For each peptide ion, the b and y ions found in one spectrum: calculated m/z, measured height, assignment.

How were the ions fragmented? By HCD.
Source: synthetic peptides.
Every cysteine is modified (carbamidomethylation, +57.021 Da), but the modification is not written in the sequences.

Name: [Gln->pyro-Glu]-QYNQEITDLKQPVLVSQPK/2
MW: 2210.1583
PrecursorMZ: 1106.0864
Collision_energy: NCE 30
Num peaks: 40
147.11 6 y1
244.17 100 y2
275.10 4 b2
372.22 8 y3
389.15 20 b3
459.26 42 y4
517.20 48 b4
558.32 23 y5
562.35 1 y10(2+)
618.89 3 y11(2+)
646.25 93 b5
671.41 18 y6
672.83 3 b11(2+)
676.40 1 y12(2+)
721.35 2 b12(2+)
726.92 7 y13(2+)
759.33 35 b6
770.48 2 y7
770.89 4 b13(2+)
783.47 10 y14(2+)
827.43 2 b14(2+)
847.99 5 y15(2+)
860.38 11 b7
867.53 66 y8
912.02 3 y16(2+)
969.04 3 y17(2+)
975.41 7 b8
995.59 31 y9
1088.49 8 b9
1123.68 28 y10
1236.77 22 y11
1344.64 23 b11
1351.79 15 y12
1452.84 32 y13
1540.76 5 b13
1565.93 10 y14
1653.85 4 b14
1694.97 3 y15
1752.92 3 b15
1968.01 4 b17

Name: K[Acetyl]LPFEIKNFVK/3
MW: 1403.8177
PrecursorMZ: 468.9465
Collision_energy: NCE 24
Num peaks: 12
147.11 3 y1
284.20 9 b2
374.74 6 y6(2+)
507.29 2 y4
512.79 3 y8(2+)
561.32 100 y9(2+)
617.86 6 y10(2+)
635.39 2 y5
657.36 2 b5
748.47 2 y6
877.51 3 y7
1024.58 1 y8

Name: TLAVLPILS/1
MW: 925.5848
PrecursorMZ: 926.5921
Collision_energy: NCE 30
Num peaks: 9
215.14 22 b2
219.13 14 y2
286.18 82 b3
385.24 84 b4
429.27 100 y4
498.33 19 b5
542.35 22 y5
595.38 12 b6
708.47 10 b7

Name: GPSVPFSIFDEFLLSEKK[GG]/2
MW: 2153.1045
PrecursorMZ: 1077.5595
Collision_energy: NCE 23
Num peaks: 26
242.11 3 b3
261.16 5 y1
341.18 18 b4
389.25 7 y2
518.29 3 y3
585.30 3 b6
605.33 18 y4
672.34 4 b7
718.41 6 y5
785.42 7 b8
831.49 4 y6
907.47 100 y14(2+)
932.49 3 b9
957.01 12 y15(2+)
978.56 6 y7
1000.52 6 y16(2+)
1047.51 7 b10
1049.05 8 y17(2+)
1107.60 6 y8
1222.63 6 y9
1369.70 14 y10
1436.71 3 b13
1482.78 5 y11
1549.79 7 b14
1569.82 3 y12
1813.94 25 y14

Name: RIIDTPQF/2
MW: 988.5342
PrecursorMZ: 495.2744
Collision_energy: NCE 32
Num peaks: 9
166.09 21 y1
270.19 1 b2
294.14 2 y2
383.28 6 b3
391.20 7 y3
498.30 52 b4
599.35 100 b5
696.40 2 b6
824.46 23 b7

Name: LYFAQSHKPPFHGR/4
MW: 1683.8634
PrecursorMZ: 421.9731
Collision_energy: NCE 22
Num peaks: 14
277.15 8 b2
355.69 7 y6(2+)
397.54 3 y10(3+)
419.74 2 y7(2+)
421.22 12 y11(3+)
470.25 100 y12(3+)
488.27 2 y8(2+)
524.60 45 y13(3+)
531.78 6 y9(2+)
595.81 5 y10(2+)
613.32 2 y5
631.33 11 y11(2+)
704.87 2 y12(2+)
710.37 5 y6

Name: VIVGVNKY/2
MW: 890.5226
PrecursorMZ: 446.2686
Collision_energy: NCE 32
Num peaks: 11
182.08 10 y1
213.16 100 b2
310.18 45 y2
312.23 2 b3
340.19 3 y6(2+)
369.25 5 b4
424.22 40 y3
523.29 11 y4
580.31 66 y5
679.38 94 y6
792.46 10 y7

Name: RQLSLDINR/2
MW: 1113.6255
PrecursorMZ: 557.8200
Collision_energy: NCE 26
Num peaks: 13
175.12 18 y1
285.17 1 b2
398.25 1 b3
402.25 91 y3
470.76 1 b8(2+)
485.28 1 b4
598.37 2 b5
713.39 100 b6
717.39 4 y6
826.48 11 b7
830.47 6 y7
940.52 19 b8
958.53 19 y8

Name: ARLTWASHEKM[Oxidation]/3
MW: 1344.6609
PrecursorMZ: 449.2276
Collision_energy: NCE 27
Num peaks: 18
166.05 44 y1
280.63 67 y4(2+)
294.15 22 y2
314.68 22 b5(2+)
324.14 67 y5(2+)
350.20 11 b6(2+)
359.66 22 y6(2+)
423.19 44 y3
442.28 89 b4
462.25 33 b8(2+)
526.77 56 b9(2+)
560.25 67 y4
590.81 78 b10(2+)
628.36 89 b5
647.28 100 y5
699.39 78 b6
718.32 33 y6
786.43 44 b7

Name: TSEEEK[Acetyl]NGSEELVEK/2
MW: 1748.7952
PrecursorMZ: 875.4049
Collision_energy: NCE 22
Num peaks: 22
147.11 19 y1
276.16 66 y2
318.13 7 b3
375.22 37 y3
447.17 25 b4
488.31 18 y4
576.21 20 b5
617.35 19 y5
716.84 8 y12(2+)
746.32 32 b6
781.37 27 y13(2+)
824.88 15 y14(2+)
833.43 18 y7
860.36 21 b7
890.45 68 y8
1004.49 100 y9
1174.59 44 y10
1262.50 16 b11
1303.64 28 y11
1375.59 19 b12
1432.68 21 y12
1474.65 24 b13

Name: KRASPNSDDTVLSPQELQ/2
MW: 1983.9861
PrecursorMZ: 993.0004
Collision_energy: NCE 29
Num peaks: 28
147.08 24 y1
260.16 18 y2
285.20 2 b2
356.24 2 b3
389.20 5 y3
443.27 7 b4
517.26 3 y4
536.75 2 b10(2+)
586.29 7 b11(2+)
614.31 100 y5
642.83 6 b12(2+)
654.37 5 b6
686.35 15 b13(2+)
701.35 33 y6
734.87 6 b14(2+)
741.40 3 b7
798.90 19 b15(2+)
814.43 7 y7
856.43 14 b8
863.42 69 b16(2+)
919.97 47 b17(2+)
928.95 1 y17(2+)
971.45 21 b9
1014.55 1 y9
1072.50 5 b10
1171.57 21 b11
1284.65 40 b12
1371.69 38 b13

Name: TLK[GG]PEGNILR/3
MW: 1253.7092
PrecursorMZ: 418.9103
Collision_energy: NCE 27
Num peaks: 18
175.12 23 y1
201.15 3 y3(2+)
215.14 34 b2
229.14 8 b3(2+)
258.17 2 y4(2+)
288.20 63 y2
399.73 63 y7(2+)
401.29 37 y3
457.28 45 b3
484.26 2 b8(2+)
515.33 21 y4
520.80 100 y8(2+)
572.35 74 y5
683.37 22 b5
701.39 35 y6
740.39 6 b6
798.45 74 y7
854.44 7 b7